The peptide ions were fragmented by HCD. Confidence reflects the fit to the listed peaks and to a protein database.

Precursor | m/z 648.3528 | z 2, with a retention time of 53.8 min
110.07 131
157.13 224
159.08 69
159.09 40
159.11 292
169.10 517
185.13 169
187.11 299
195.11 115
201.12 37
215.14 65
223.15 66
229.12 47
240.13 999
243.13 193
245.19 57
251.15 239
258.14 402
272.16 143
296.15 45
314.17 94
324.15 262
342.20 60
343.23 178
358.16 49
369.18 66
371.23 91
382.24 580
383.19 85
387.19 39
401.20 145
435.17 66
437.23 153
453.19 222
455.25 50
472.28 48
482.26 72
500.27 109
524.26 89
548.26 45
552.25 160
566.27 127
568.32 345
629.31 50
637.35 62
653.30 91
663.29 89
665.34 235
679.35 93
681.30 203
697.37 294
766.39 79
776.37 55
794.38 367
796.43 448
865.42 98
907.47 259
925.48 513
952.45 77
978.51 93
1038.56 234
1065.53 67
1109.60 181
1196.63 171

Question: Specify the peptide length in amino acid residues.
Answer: It contains 11 residues.

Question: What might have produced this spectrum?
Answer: VSALEVEWHLL, firm, 99%

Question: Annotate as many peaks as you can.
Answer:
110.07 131 H immonium
157.13 224 internal-AL-28
159.08 69 internal-SA
159.09 40 W immonium
159.11 292 a2
169.10 517 b2-18
185.13 169 internal-AL
187.11 299 b2
195.11 115 ?
201.12 37 internal-EV-28
215.14 65 internal-LE-28
223.15 66 internal-HL-28
229.12 47 internal-EV
240.13 999 b3-18
243.13 193 internal-LE
245.19 57 y2
251.15 239 internal-HL
258.14 402 b3
272.16 143 internal-SAL
296.15 45 internal-WH-28
314.17 94 internal-ALE
324.15 262 internal-WH
342.20 60 internal-LEV
343.23 178 a4
358.16 49 internal-EVE
369.18 66 ?
371.23 91 b4
382.24 580 y3
383.19 85 ?
387.19 39 ?
401.20 145 internal-SALE
435.17 66 internal-EWH-18
437.23 153 internal-WHL
453.19 222 internal-EWH
455.25 50 ?
472.28 48 a5
482.26 72 b5-18
500.27 109 b5
524.26 89 ?
548.26 45 ?
552.25 160 internal-VEWH
566.27 127 internal-EWHL
568.32 345 y4
629.31 50 ?
637.35 62 ?
653.30 91 ?
663.29 89 ?
665.34 235 ?
679.35 93 y5-18
681.30 203 ?
697.37 294 y5
766.39 79 ?
776.37 55 ?
794.38 367 ?
796.43 448 y6
865.42 98 ?
907.47 259 y7-18
925.48 513 y7
952.45 77 ?
978.51 93 ?
1038.56 234 y8
1065.53 67 ?
1109.60 181 y9
1196.63 171 y10

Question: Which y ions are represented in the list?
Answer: y2, y3, y4, y5, y6, y7, y8, y9 and y10.

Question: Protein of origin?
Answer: Malonate--CoA ligase ACSF3, mitochondrial (ACSF3, Q4G176), residues 484 to 494.

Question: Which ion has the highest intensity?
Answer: The identity of the m/z 240.13 peak is b3-18: the first 3 residues (VSA), charge 1+ after loss of water.